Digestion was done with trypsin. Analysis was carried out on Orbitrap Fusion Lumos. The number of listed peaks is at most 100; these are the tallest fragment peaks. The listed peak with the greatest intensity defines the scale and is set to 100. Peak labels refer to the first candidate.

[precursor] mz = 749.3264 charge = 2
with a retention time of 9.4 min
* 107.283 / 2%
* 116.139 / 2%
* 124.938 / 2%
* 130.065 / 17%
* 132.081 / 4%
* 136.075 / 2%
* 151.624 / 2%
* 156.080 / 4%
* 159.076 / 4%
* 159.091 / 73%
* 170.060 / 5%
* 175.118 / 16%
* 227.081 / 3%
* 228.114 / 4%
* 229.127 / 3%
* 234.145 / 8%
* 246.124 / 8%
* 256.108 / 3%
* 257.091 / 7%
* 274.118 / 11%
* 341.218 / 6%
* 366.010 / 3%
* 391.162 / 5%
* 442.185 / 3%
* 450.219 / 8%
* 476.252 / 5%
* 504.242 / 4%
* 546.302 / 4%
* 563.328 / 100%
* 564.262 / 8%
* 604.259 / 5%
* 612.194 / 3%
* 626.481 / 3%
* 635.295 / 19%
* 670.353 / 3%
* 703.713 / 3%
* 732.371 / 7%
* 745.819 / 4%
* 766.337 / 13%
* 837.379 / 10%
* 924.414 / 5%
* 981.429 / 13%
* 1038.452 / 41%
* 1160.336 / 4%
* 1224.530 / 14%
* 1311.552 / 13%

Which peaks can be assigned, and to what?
{"y2 +SK": 234.145, "y4 +SE": 450.219, "y5 +N": 564.262, "y6 +A": 635.295, "y7 +M": 766.337, "y8 +A": 837.379, "y9 +S": 924.414, "y10 +G": 981.429, "y11 +G": 1038.452, "y12 +W": 1224.530, "y13 +S": 1311.552, "b2 +WS": 274.118, "y12-NH3++": 604.259, "b2-H2O": 256.108, "b3-H2O": 442.185, "a2": 246.124, "int. SA": 159.076, "Imm-W": 159.091}

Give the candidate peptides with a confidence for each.
WSWGGSAMANSESK
Est. probability: 99%

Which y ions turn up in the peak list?
y2, y4, y5, y6, y7, y8, y9, y10, y11, y12 and y13.

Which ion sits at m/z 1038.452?
m/z 1038.452 = y11; the last 11 residues (GGSAMANSESK), charge 1+.

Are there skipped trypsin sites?
Count: 0.